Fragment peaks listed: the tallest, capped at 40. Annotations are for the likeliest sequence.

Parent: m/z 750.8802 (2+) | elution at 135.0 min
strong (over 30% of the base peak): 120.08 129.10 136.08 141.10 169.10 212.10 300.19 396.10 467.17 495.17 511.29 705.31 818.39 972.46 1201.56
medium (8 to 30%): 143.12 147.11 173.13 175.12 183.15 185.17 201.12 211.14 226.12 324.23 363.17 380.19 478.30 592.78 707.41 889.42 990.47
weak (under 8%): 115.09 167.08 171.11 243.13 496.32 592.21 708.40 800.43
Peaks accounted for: 300.19 = y3 +PAL, 511.29 = y5 +PN, 396.10 = b3 +C(+39.99)DH, 495.17 = b4 +V, 705.31 = b6 +PL, 818.39 = b7 +L, 889.42 = b8 +A, 990.47 = b9 +T, 1201.56 = b11 +PN, 972.46 = b9-H2O, 592.78 = b11-NH3^2+, 467.17 = a4, 141.10 = int. PA-CO, 169.10 = int. PA, 183.15 = int. PL-CO, 211.14 = int. PL, 212.10 = int. PN, 324.23 = int. PLL, 380.19 = int. PNPA, 496.32 = int. PLLAT
Ranked matches:
1) C(+39.99)DHVPLLATPNPAL: 70%

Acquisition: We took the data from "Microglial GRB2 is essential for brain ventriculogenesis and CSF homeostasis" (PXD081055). In terms of species, the sample is from Mus musculus. Conditions of this sample: material: whole brain; genotype: microglia-specific Grb2 knockout (Cx3cr1-Cre Grb2 fl/fl); health: hydrocephalus. Peptides were generated by digestion with trypsin. Fragment spectra were generated by HCD and measured on Q Exactive Plus.